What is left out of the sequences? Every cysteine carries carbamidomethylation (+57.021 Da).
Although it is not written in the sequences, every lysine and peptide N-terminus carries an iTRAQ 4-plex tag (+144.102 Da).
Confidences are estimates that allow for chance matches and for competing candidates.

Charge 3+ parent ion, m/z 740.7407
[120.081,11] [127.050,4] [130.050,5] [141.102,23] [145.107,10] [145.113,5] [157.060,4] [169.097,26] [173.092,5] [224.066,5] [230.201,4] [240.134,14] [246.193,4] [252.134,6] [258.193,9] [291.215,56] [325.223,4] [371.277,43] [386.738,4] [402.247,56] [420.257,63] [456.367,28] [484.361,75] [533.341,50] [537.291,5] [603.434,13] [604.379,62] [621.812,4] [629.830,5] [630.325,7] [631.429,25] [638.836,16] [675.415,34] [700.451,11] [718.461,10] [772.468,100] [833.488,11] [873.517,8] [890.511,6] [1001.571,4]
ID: LLLFSDGNSQGATPAAIEK
Estimated confidence: 0.99
Other possibilities: none
Calculated monoisotopic mass: 2219.2041 Da
Intensity explained: 90%
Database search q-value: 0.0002
From protein: Collagen alpha-1(VI) chain (COL6A1, P12109)
Organism: Homo sapiens
Measured neutral mass: 2219.200 Da
Peak identities: imm F at 120.081; int(PA-CO) at 141.102; int(PA) at 169.097; int(AT) at 173.092; a1 at 230.201; int(PAA) at 240.134; b1 at 258.193; y1 at 291.215; b2 at 371.277; y6++ at 386.738; y2-H2O at 402.247; y2 at 420.257; a3 at 456.367; b3 at 484.361; y3 at 533.341; a4 at 603.434; y4 at 604.379; b4 at 631.429; y5 at 675.415; b5-H2O at 700.451; b5 at 718.461; y6 at 772.468; b6 at 833.488; y7 at 873.517; b7 at 890.511; y9 at 1001.571

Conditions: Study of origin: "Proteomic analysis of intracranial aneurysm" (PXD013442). Organism: Homo sapiens. Pooled tissue disrupted in liquid nitrogen, lysed in 0.5% SDS/100 mM TEAB, BCA assay; serum pooled and depleted with MARS-14 column; iTRAQ labelling; LC-MS/MS on LTQ Orbitrap. Sample conditions: material: brain vessel tissue; groups in itraq mix: control and three intracranial aneurysm subgroups (pooled). The sample was digested using trypsin. MS/MS on LTQ Orbitrap, fragmentation by HCD.